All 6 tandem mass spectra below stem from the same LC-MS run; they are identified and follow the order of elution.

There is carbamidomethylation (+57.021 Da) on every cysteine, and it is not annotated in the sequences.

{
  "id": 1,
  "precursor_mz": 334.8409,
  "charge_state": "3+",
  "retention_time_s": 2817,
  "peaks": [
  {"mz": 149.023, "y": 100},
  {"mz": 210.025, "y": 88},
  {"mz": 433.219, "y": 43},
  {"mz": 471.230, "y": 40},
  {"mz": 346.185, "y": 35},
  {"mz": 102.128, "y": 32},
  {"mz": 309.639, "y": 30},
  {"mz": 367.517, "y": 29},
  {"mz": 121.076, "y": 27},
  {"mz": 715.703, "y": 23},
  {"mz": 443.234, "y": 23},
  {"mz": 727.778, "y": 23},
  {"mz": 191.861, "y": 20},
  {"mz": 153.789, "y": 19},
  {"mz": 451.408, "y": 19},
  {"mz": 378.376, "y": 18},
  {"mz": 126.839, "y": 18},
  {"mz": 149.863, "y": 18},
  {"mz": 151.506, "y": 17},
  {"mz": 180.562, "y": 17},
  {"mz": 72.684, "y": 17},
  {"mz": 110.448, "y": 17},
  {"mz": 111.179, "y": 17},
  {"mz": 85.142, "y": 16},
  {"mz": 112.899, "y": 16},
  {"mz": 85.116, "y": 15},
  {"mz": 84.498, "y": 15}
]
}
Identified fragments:
y4: 346.19
y5: 433.22
b4: 471.23
a4: 443.23
Call: NRAEVSGGGR
Estimated confidence: 90%
Monoisotopic mass: 1001.5003 Da
Share of listed intensity explained: 19%
Neutral mass: 1001.501 Da

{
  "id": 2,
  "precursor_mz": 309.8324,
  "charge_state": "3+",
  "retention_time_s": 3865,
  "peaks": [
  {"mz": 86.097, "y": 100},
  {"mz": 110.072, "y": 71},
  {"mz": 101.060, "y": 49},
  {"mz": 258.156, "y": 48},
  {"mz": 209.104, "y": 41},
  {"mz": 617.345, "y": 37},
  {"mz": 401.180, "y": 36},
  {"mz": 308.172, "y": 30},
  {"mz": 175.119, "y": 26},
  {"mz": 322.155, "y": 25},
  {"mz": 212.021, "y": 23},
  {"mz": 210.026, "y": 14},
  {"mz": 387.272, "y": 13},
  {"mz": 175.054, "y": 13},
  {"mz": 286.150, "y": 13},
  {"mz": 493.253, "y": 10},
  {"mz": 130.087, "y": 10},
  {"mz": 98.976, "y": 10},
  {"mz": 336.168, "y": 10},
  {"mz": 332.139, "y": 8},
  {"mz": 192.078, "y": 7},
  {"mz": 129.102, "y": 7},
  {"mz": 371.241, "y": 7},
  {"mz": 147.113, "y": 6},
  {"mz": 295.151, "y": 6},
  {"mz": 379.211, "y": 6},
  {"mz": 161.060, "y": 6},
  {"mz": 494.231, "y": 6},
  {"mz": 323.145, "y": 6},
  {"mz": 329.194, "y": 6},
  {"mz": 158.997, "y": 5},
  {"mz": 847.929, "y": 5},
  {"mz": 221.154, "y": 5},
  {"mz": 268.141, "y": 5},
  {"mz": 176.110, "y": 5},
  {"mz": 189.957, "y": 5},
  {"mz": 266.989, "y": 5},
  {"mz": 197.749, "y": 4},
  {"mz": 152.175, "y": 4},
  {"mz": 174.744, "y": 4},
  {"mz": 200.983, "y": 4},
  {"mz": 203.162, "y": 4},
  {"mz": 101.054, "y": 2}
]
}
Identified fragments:
y1: 175.12
y2: 322.16
b2: 209.10
b3: 308.17
b4: 379.21
b5: 493.25
y2-CH4SO: 258.16
y3-CH4SO: 371.24
Imm-L/I: 86.10
Imm-H: 110.07
Call: AHVANIM(+15.99)R
Estimated confidence: 99%
Monoisotopic mass: 926.4756 Da
Share of listed intensity explained: 51%
Neutral mass: 926.475 Da

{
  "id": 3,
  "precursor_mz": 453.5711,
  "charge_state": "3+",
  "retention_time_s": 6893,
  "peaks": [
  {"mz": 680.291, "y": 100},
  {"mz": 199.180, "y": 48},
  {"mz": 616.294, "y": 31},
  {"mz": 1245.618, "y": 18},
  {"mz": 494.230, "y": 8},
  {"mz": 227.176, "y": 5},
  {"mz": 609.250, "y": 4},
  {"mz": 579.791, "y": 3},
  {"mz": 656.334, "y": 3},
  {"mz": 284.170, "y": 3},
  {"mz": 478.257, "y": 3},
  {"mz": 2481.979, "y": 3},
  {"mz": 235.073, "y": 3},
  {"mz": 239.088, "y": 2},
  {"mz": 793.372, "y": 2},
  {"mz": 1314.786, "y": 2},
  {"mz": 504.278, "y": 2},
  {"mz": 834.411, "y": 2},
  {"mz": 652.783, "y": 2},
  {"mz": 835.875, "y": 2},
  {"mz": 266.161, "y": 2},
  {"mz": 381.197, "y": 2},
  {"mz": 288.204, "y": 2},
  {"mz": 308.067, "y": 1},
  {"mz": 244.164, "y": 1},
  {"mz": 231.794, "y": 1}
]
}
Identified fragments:
y2: 284.17
y5: 656.33
y9 2+: 579.79
y10: 1245.62
y2-H2O: 266.16
Call: LSM(+15.99)LEIKDEHK
Estimated confidence: 90%
Monoisotopic mass: 1357.6912 Da
Share of listed intensity explained: 11%
Neutral mass: 1357.691 Da

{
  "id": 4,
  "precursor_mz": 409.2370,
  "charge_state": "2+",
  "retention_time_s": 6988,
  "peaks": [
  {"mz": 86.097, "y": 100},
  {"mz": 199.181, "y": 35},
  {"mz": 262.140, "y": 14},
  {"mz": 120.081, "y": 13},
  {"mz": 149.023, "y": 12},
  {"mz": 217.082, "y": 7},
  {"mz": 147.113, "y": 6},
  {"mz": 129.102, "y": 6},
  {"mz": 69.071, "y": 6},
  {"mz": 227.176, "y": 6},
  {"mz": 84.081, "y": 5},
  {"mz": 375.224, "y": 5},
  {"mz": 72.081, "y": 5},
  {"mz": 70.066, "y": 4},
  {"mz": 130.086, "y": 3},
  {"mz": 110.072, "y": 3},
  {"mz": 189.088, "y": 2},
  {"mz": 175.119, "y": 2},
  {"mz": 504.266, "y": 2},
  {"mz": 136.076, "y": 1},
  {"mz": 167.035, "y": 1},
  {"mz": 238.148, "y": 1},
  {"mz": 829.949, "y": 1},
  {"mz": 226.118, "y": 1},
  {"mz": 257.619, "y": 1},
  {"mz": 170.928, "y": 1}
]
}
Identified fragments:
y1: 147.11
y2: 262.14
y3: 375.22
y4: 504.27
b2: 227.18
y1-H2O: 129.10
y1-NH3: 130.09
a2: 199.18
internal SE-CO: 189.09
internal SE: 217.08
Imm-K-NH3: 84.08
Imm-L/I: 86.10
Call: IISEIDK
Estimated confidence: 98%
Monoisotopic mass: 816.4593 Da
Share of listed intensity explained: 78%
Neutral mass: 816.459 Da

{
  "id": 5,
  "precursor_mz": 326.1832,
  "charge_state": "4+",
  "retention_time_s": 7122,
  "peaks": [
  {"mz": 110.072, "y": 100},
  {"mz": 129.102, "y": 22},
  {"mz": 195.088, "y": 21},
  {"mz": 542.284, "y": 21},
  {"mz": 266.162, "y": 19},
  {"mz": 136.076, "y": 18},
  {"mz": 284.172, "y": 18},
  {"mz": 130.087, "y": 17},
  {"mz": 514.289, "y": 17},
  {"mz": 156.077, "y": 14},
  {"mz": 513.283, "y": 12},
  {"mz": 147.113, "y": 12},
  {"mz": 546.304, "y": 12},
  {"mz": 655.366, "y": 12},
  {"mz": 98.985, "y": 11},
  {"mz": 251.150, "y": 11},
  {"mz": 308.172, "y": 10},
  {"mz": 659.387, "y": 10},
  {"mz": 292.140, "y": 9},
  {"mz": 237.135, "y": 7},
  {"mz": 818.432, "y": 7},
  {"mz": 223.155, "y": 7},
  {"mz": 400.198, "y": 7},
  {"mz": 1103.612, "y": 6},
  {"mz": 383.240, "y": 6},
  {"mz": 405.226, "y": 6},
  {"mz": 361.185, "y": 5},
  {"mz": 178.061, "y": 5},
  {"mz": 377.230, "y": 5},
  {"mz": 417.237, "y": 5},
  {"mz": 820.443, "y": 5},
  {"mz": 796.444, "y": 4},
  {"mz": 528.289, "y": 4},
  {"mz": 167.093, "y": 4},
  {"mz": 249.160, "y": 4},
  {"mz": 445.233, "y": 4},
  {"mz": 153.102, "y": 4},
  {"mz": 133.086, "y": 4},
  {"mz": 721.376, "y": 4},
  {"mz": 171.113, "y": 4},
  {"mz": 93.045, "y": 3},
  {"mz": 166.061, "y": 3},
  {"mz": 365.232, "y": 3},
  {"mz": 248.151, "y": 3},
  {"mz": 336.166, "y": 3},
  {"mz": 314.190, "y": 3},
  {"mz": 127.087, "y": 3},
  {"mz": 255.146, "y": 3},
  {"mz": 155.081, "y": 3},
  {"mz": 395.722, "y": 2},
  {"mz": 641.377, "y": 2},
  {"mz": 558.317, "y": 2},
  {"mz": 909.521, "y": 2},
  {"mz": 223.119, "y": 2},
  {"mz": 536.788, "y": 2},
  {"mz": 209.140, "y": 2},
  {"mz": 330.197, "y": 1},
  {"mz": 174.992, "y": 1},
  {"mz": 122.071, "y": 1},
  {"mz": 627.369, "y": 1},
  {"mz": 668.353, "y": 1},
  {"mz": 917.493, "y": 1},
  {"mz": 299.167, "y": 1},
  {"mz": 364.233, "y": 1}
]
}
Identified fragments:
y1: 147.11
y2: 284.17
y3: 383.24
y4: 546.30
y5: 659.39
y5 2+: 330.20
y6: 796.44
y7: 909.52
y9: 1103.61
y1-H2O: 129.10
y1-NH3: 130.09
y2-H2O: 266.16
y3-H2O: 365.23
y4-H2O: 528.29
a2: 171.11
internal PG-CO: 127.09
internal PG: 155.08
internal GH-CO: 167.09
internal GH: 195.09
internal VH-CO: 209.14
internal HL-CO: 223.16
internal VH: 237.14
internal HL: 251.15
internal PGH: 292.14
internal GHL: 308.17
internal LHL: 364.23
internal YVH: 400.20
internal PGHL: 405.23
internal GHLH: 445.23
internal HLYV: 513.28
internal PGHLH: 542.28
internal PGHLHL: 655.37
Imm-H: 110.07
Imm-Y: 136.08
Call: TPGHLHLYVHK
Estimated confidence: 99%
Monoisotopic mass: 1300.7040 Da
Share of listed intensity explained: 76%
Neutral mass: 1300.704 Da

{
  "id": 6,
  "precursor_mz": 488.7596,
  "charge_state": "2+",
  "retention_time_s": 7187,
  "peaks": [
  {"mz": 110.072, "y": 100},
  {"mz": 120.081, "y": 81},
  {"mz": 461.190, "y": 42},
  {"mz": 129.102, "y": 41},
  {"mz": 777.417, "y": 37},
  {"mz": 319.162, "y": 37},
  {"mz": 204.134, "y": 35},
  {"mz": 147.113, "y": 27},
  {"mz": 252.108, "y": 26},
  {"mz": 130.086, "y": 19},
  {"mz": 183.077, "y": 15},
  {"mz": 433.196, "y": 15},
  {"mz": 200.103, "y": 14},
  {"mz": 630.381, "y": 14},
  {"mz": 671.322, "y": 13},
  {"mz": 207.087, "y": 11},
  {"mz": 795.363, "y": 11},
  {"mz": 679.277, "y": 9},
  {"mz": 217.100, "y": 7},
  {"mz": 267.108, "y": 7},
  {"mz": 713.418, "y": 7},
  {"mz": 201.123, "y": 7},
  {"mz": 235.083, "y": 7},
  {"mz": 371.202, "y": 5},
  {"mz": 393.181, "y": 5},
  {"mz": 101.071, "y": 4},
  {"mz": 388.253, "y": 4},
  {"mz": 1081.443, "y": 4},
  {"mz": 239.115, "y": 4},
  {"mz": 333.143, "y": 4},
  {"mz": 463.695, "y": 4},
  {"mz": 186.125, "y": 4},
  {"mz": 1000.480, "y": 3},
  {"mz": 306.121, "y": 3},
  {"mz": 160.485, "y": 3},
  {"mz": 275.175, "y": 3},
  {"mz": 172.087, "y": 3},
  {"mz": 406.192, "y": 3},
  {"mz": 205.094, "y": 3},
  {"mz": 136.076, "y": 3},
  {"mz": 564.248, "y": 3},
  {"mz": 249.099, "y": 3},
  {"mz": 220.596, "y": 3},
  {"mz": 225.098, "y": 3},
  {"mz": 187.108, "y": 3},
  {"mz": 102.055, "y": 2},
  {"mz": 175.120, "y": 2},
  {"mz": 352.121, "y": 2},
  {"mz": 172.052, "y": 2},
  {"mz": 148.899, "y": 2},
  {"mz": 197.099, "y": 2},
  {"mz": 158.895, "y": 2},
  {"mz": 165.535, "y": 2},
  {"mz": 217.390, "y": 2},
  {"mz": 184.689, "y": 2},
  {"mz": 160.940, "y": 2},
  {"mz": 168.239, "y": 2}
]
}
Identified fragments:
y1: 147.11
y2: 275.18
y3: 388.25
y5: 630.38
y6: 777.42
b2: 200.10
y1-H2O: 129.10
y1-NH3: 130.09
y6-CH4SO: 713.42
b2-NH3: 183.08
Imm-Q: 101.07
Imm-E: 102.06
Call: AQM(+15.99)LELQK
Estimated confidence: 99%
Monoisotopic mass: 975.5059 Da
Share of listed intensity explained: 28%
Neutral mass: 975.505 Da

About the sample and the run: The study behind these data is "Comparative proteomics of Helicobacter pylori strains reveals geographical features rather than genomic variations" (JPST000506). Conditions of this sample: organism: Helicobacter pylori. Digested with trypsin.